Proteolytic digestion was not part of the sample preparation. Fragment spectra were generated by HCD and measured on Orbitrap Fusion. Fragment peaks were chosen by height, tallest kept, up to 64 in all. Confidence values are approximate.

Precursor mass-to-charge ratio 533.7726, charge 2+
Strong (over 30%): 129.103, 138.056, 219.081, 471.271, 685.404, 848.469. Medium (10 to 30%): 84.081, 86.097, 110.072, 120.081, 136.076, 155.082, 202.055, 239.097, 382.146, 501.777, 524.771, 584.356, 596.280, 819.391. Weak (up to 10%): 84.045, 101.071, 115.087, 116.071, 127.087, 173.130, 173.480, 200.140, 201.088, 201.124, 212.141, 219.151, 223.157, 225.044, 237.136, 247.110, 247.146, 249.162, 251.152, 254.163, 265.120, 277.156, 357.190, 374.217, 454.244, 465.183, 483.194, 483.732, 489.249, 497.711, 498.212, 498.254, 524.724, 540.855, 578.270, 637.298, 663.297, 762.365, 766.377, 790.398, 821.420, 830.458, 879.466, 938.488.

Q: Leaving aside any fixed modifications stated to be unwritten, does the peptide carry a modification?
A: Yes, it carries oxidation on M2.

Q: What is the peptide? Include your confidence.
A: AM(ox)YTLPRQA
Certainty: 99%

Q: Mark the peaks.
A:
374.217	y3+ +RQA
471.271	y4+ +P
584.356	y5+ +L
685.404	y6+ +T
848.469	y7+ +Y
498.254	y8++ +M(ox)
219.081	b2+ +AM(ox)
382.146	b3+ +Y
483.194	b4+ +T
596.280	b5+ +L
489.249	b8++ +PRQ
201.088	y2-NH3+
357.190	y3-NH3+
454.244	y4-NH3+
830.458	y7-H2O+
155.082	b2-CH4SO+
465.183	b4-H2O+
578.270	b5-H2O+
501.777	precursor-CH4SO++
524.771	precursor-H2O++
247.110	internal YT-H2O
254.163	internal PR
265.120	internal YT
84.045	Q-NH3 immonium
86.097	L/I immonium
101.071	Q immonium
136.076	Y immonium

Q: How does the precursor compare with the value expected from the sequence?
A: Error +2.7 ppm vs. calculated m/z 533.7711.

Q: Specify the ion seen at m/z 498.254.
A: The ion at m/z 498.254 is y8++, corresponding to the last 8 residues (MYTLPRQA), charge 2+.